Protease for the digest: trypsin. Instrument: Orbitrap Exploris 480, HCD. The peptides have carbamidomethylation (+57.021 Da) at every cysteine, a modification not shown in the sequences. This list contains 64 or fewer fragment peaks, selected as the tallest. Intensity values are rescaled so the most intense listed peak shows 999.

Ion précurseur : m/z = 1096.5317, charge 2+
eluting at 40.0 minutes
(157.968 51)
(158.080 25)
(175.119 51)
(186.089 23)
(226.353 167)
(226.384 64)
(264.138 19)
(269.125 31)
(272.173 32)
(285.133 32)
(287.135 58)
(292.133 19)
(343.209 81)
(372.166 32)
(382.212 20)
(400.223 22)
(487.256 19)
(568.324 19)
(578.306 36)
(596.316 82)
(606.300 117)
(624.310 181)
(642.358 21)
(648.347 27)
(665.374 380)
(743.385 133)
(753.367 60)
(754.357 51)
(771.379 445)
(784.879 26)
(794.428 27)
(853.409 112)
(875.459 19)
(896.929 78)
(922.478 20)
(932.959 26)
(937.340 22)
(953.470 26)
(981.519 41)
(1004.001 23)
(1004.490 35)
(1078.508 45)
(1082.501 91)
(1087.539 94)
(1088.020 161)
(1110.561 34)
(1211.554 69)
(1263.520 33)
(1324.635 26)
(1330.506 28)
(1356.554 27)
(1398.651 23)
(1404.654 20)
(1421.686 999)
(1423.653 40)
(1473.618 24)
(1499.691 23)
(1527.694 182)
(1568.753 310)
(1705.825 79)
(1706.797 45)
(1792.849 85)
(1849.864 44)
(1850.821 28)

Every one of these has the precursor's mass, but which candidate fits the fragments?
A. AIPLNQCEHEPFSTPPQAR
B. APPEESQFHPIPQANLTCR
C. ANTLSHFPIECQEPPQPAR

Choose C, ANTLSHFPIECQEPPQPAR.

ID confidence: 0.99
Peaks accounted for: {"y1": 175.119, "b2": 186.089, "b3-H2O": 269.125, "internal HF": 285.133, "b3": 287.135, "y3": 343.209, "internal SHF": 372.166, "b4-H2O": 382.212, "b4": 400.223, "b5": 487.256, "y5": 568.324, "a6": 596.316, "b6-H2O": 606.300, "b6": 624.310, "y6-NH3": 648.347, "y6": 665.374, "a7": 743.385, "b7-H2O": 753.367, "b7-NH3": 754.357, "b7": 771.379, "y13^2+": 784.879, "y7": 794.428, "y14^2+": 853.409, "y15^2+": 896.929, "y8": 922.478, "y16^2+": 953.470, "b9": 981.519, "y17^2+": 1004.001, "y9": 1082.501, "precursor-H2O^2+": 1087.539, "precursor-NH3^2+": 1088.020, "b10": 1110.561, "y10": 1211.554, "y11": 1324.635, "b12": 1398.651, "y12-NH3": 1404.654, "y12": 1421.686, "a13": 1499.691, "b13": 1527.694, "y13": 1568.753, "y14": 1705.825, "y15": 1792.849, "b16": 1849.864}